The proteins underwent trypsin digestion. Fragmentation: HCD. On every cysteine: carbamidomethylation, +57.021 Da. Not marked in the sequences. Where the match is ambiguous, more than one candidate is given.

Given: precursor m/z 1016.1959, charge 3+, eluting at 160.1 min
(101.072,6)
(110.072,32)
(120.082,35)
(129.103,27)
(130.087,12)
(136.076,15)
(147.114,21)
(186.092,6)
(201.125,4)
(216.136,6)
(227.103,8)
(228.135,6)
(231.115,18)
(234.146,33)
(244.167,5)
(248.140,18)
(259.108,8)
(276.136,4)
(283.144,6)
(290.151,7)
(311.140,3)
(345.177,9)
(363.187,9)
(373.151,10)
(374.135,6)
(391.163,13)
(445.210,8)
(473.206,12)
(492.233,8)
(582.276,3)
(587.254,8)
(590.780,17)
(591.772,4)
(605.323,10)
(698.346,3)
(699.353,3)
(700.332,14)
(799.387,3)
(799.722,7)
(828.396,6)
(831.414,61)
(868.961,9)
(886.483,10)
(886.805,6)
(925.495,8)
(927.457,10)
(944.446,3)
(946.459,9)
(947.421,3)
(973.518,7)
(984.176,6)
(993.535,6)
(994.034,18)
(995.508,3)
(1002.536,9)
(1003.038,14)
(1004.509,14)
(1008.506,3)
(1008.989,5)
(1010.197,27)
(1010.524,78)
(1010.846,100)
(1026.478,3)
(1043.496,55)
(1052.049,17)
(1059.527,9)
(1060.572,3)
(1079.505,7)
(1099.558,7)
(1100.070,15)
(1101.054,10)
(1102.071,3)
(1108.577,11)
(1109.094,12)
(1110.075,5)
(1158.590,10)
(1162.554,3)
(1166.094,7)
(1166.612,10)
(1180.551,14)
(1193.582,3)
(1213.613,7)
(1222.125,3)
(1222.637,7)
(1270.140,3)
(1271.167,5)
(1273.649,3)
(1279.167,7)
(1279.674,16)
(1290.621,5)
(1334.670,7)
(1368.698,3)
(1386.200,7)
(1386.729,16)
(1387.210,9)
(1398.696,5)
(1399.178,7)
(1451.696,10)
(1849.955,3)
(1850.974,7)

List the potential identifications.
1. QFDVNLQVPDRAVLGTIHPDPEIEESK: almost certain, 99%

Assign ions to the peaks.
147.11 → y_1
234.15 → y_2
363.19 → y_3
492.23 → y_4
605.32 → y_5
831.41 → y_7
1043.50 → y_9
1180.55 → y_10
590.78 → y_10 2+
1451.70 → y_13
1052.05 → y_19 2+
1222.13 → y_22 2+
1279.17 → y_23 2+
1386.20 → y_25 2+
276.14 → b_2
391.16 → b_3
1002.54 → b_18 2+
1108.58 → b_20 2+
129.10 → y_1-H2O
130.09 → y_1-NH3
216.14 → y_2-H2O
345.18 → y_3-H2O
1026.48 → y_9-NH3
1162.55 → y_10-H2O
582.28 → y_10-NH3 2+
1213.61 → y_22-NH3 2+
259.11 → b_2-NH3
373.15 → b_3-H2O
374.14 → b_3-NH3
473.21 → b_4-NH3
587.25 → b_5-NH3
699.35 → b_6-H2O
700.33 → b_6-NH3
828.40 → b_7-NH3
927.46 → b_8-NH3
868.96 → b_16-NH3 2+
1849.96 → b_17-NH3
925.50 → b_17-NH3 2+
993.54 → b_18-H2O 2+
994.03 → b_18-NH3 2+
1099.56 → b_20-H2O 2+
1100.07 → b_20-NH3 2+
1398.70 → b_25-NH3 2+
101.07 → a_1
248.14 → a_2
1010.20 → precursor-H2O 3+
1010.52 → precursor-NH3 3+
227.10 → PE internal
228.14 → NL internal
110.07 → immonium H
120.08 → immonium F
1003.04 → b_18 2+ 13C
1222.64 → y_22 2+ 13C
1279.67 → y_23 2+ 13C
1850.97 → b_17-NH3 13C

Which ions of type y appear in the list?
y1, y2, y3, y4, y5, y7, y9, y10, y13, y19, y22, y23 and y25.